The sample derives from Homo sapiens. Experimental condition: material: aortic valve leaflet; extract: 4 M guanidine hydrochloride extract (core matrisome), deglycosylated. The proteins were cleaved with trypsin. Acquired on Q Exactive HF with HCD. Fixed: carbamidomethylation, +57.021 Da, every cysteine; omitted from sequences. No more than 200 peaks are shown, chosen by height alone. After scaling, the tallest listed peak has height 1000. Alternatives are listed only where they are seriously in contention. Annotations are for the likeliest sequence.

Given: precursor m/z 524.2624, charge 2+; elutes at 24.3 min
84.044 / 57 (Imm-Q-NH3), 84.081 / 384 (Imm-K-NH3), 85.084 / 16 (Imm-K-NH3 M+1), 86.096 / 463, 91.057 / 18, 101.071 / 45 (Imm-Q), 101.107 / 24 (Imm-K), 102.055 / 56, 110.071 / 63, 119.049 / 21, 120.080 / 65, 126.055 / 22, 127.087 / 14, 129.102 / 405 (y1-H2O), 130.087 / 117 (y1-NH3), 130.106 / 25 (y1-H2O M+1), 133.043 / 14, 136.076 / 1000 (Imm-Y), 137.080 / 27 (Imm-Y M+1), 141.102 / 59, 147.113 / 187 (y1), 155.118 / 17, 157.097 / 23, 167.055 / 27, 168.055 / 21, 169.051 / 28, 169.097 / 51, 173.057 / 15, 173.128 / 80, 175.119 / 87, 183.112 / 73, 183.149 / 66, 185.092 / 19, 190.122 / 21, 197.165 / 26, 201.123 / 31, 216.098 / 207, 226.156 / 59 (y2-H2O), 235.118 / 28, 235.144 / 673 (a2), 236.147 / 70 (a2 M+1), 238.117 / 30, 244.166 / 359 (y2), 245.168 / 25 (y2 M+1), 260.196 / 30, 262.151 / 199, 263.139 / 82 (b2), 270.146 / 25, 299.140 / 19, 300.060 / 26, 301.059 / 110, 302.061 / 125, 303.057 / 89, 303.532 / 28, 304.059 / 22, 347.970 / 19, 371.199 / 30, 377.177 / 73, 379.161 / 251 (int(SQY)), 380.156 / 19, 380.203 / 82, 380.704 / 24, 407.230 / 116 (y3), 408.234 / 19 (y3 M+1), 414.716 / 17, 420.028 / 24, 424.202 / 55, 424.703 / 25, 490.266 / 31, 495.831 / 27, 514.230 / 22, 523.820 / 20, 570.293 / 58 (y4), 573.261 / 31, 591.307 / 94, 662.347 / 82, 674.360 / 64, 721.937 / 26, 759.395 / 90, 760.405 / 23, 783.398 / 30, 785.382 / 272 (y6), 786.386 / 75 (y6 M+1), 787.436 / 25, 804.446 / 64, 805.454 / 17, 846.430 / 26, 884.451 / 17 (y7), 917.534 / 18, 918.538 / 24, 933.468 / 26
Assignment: YVSQYYPK
Estimated confidence: secure
Other contenders: none
Mods: none
Calculated monoisotopic mass: 1046.5073 Da
Matched intensity: 56%
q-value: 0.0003
Source protein: Heterochromatin protein 1-binding protein 3 (HP1BP3, Q5SSJ5)
Species: Homo sapiens
Precursor neutral mass: 1046.510 Da
Order not shown by the fragments: S3-Q4